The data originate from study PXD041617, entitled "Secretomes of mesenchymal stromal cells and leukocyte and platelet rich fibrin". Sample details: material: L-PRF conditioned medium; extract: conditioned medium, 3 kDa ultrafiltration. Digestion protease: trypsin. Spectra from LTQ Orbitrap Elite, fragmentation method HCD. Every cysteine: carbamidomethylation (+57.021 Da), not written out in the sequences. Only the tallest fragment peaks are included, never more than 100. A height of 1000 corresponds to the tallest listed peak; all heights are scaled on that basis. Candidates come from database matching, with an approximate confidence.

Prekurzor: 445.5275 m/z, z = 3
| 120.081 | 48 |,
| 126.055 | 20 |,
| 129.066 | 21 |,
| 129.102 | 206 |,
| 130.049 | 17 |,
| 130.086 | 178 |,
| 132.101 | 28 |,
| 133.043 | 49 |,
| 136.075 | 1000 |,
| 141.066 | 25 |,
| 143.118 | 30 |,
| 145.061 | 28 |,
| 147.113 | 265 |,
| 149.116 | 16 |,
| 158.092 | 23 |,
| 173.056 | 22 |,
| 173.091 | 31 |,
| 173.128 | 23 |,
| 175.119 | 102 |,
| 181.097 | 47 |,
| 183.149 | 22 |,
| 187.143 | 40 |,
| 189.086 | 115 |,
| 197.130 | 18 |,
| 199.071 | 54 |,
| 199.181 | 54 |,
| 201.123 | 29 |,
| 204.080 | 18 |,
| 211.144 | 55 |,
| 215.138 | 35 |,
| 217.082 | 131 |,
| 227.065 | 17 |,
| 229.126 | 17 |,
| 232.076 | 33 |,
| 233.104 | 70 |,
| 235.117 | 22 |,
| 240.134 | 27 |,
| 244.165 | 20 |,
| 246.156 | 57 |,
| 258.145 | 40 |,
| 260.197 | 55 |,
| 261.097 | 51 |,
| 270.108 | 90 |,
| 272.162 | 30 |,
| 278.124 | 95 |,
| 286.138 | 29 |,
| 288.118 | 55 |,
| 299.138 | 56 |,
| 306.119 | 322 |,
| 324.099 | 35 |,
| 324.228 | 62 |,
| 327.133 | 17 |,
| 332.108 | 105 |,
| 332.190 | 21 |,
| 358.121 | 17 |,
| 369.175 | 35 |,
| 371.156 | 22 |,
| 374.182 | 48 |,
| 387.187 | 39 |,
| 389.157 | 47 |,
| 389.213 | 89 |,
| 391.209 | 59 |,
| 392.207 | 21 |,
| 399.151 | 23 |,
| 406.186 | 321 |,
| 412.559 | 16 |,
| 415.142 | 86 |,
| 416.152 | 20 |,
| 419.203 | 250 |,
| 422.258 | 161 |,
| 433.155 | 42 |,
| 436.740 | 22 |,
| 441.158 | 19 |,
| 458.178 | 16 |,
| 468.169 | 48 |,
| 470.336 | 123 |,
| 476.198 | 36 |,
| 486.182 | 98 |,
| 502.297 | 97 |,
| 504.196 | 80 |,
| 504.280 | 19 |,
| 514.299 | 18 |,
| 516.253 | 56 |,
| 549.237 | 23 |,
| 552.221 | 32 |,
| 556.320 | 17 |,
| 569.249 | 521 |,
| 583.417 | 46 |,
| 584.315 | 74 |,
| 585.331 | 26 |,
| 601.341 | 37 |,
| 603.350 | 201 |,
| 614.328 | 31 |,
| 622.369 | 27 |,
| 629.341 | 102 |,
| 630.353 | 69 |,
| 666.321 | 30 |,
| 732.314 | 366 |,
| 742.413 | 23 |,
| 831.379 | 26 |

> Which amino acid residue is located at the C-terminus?
R, that is, arginine.

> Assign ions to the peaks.
y1 +R: 175.119
y2 +A: 246.156
y3 +C: 406.186
y4 +Y: 569.249
y5 +Y: 732.314
y6 +V: 831.379
b2 +SE: 217.082
b3 +D: 332.108
b4 +T: 433.155
b5 +A: 504.196
y1-NH3: 158.092
y2-NH3: 229.126
y3-NH3: 389.157
y4-NH3: 552.221
b2-H2O: 199.071
b4-H2O: 415.142
b5-H2O: 486.182
a2: 189.086
a5: 476.198
int. TA: 173.091
int. CA-CO: 204.080
int. CA: 232.076
int. DTA-H2O: 270.108
int. TAV: 272.162
int. DTA: 288.118
int. YY-CO: 299.138
int. YC: 324.099
int. YY: 327.133
int. DTAV: 387.187
immonium C(cam): 133.043
immonium Y: 136.075

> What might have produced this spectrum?
SEDTAVYYCAR (99%)